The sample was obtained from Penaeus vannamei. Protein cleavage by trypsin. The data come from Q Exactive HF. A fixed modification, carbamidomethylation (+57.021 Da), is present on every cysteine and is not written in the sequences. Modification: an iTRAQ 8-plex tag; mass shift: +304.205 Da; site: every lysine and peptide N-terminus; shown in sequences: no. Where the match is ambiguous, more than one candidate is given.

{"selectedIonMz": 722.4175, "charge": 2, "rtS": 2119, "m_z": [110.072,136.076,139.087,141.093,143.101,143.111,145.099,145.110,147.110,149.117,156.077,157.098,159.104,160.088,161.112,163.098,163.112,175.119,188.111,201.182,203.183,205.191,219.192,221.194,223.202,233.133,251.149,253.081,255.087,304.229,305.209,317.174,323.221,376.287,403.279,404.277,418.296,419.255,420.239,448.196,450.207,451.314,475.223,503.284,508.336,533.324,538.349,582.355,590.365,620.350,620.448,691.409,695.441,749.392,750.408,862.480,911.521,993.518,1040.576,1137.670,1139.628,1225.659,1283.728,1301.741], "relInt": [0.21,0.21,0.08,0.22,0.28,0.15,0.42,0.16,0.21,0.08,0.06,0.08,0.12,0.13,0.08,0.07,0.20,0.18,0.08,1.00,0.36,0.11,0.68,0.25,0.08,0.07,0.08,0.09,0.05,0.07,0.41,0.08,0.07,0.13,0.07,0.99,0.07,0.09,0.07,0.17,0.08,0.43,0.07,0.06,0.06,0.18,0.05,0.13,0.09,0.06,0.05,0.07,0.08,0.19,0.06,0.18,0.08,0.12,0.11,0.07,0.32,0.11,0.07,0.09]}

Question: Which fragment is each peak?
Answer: whole tag at 305.209; a1+ at 376.287; b1+ at 404.277; y1+ at 451.314; b2+ at 533.324; y2+ at 582.355; b3+ at 620.350; y3+ at 695.441; b4+ at 749.392; b5+ at 862.480; y5+ at 911.521; b6+ at 993.518; y6+ at 1040.576

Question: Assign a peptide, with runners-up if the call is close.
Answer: VESELMK
Certainty: 99%

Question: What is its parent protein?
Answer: Sodium potassium-transporting ATPase subunit beta (C7M84_008757, A0A3R7M5U5), residues 24 to 30 (other genes whose proteins hold it: 1).

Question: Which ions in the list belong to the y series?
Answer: y1, y2, y3, y5 and y6.

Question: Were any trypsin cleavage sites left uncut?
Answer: Count: 0.